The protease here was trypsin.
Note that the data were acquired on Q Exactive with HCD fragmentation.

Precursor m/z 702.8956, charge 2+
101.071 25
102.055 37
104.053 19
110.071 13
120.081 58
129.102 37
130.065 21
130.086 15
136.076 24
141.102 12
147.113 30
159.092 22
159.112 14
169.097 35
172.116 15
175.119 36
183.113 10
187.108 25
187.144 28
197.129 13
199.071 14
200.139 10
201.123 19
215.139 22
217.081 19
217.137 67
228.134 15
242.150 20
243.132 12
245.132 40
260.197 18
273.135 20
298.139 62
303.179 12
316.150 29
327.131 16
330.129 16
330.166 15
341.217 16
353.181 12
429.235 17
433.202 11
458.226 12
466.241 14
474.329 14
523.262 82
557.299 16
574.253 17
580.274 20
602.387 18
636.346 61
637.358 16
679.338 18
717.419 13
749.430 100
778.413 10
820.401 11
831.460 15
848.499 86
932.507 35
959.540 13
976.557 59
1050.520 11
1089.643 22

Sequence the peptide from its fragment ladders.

Given a precursor m/z of 702.8956 and a charge of 2+, the neutral mass equals 1403.777 Da.

y ladder, read from the C-terminal end, beginning with water plus a proton (19.018):
y1 175.119: +156.101 = R
y 303.179: +128.060 = perhaps Q, or A + G (order unknown)
y 466.241: +163.062 = Y
y 523.262: +57.021 = G
y 636.346: +113.084 = L/I
y 749.430: +113.084 = L/I
y 848.499: +99.069 = V
y 976.557: +128.058 = Q
y 1089.643: +113.086 = L/I
Interval from the last y ion to the full peptide (MH+): 315.14 = perhaps E + W (order unknown)

From a start of one proton (1.007), the b ions read from the N-terminal end:
b2 187.108: +186.101 = perhaps S + V (order unknown)
b3 316.150: +129.042 = E
b4 429.235: +113.085 = L/I
b5 557.299: +128.064 = Q

So far the sequence reads [gap 186.101]ELQVLLGY[gap 128.060]R, with masses in place of the unread parts. Any L could be I.

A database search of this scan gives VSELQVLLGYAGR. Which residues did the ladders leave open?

VS weighs 186.100, for the gap of 186.101.
AG weighs 128.059, for the gap of 128.060.
Whole peptide: calculated 1403.777 Da, measured 1403.777.

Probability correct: 0.99
Peak assignments: {"175.119": "y1 +R", "303.179": "y3 +AG", "466.241": "y4 +Y", "523.262": "y5 +G", "636.346": "y6 +L", "749.430": "y7 +L", "848.499": "y8 +V", "976.557": "y9 +Q", "1089.643": "y10 +L", "187.108": "b2 +VS", "316.150": "b3 +E", "429.235": "b4 +L", "557.299": "b5 +Q", "959.540": "y9-NH3", "169.097": "b2-H2O", "298.139": "b3-H2O", "159.112": "a2", "199.071": "internal SE-H2O", "200.139": "internal QV-CO", "215.139": "internal EL-CO", "217.081": "internal SE", "228.134": "internal QV", "242.150": "internal LQ", "243.132": "internal EL", "330.166": "internal SEL", "341.217": "internal LQV", "458.226": "internal SELQ", "101.071": "Imm-Q", "102.055": "Imm-E", "136.076": "Imm-Y"}
Probably co-isolated: MLVDDIGDVTITNDGATILK [z=3] - y1 147.113, b2 245.132, y2 260.197, y4 474.329, b5 574.253, y6 602.387, y7 717.419, y8 831.460, y9 932.507